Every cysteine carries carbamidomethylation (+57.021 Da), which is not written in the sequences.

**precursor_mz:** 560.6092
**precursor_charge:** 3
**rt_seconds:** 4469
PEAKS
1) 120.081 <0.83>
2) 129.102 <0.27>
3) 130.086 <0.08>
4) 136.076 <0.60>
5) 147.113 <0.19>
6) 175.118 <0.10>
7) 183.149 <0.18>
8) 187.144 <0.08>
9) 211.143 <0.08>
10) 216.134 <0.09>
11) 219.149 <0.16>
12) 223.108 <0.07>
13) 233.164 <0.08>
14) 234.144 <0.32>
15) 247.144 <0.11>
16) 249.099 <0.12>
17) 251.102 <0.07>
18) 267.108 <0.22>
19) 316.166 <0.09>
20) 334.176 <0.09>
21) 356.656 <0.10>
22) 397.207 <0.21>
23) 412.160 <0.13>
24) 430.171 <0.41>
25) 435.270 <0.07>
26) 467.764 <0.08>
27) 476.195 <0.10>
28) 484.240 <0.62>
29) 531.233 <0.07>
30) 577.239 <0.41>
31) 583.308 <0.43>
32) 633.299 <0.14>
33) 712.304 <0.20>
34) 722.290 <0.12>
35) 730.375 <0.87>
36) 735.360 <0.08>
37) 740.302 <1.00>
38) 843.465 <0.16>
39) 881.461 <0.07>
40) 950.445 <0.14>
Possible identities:
#1 EHYFYPLFVSYSK (confidence 99%)
PTMs: none
Calculated mass: 1678.8031 Da
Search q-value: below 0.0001
From protein: Leucine-rich PPR motif-containing protein, mitochondrial (A0A7M7LV84)
Location: 428-440
Taxon: Nasonia vitripennis
Neutral mass: 1678.806 Da
Order not fixed by the main ion series: E1-H2
Ions assigned: b5 740.302, y6 730.375, immonium F 120.081, y4 484.240, immonium Y 136.076, y5 583.308, b3 430.171, b4 577.239, y2 234.144, y1-H2O 129.102, b2 267.108, y3 397.207, a5 712.304, y1 147.113, int. PL-CO 183.149, int. FV-CO 219.149, y7 843.465, b7 950.445, b10-H2O 2+ 633.299, b3-H2O 412.160, b2-H2O 249.099, b5-H2O 722.290, int. FV 247.144, y2-H2O 216.134, int. FVS-H2O 316.166, int. FVS 334.176, y1-NH3 130.086, int. PL 211.143, int. SY 251.102, int. SY-CO 223.108

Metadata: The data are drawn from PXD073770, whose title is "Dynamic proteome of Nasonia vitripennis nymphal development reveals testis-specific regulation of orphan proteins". The sample was sourced from Nasonia vitripennis. Protease for the digest: trypsin. The instrument was Q Exactive HF.